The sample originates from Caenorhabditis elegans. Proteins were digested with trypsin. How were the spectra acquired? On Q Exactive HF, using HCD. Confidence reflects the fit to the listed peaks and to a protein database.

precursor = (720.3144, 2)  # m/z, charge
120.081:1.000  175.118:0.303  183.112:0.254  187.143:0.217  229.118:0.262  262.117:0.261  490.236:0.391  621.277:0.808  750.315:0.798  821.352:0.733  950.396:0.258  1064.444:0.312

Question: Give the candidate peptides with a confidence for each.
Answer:
1. IDFNEAEMGGSNR - 99%

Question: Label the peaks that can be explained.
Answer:
120.08: Imm-F
175.12: y1
229.12: b2
262.12: internal FN
490.24: b4
621.28: y6
750.32: y7
821.35: y8
950.40: b8
1064.44: b10

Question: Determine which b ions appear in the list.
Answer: b2, b4, b8 and b10.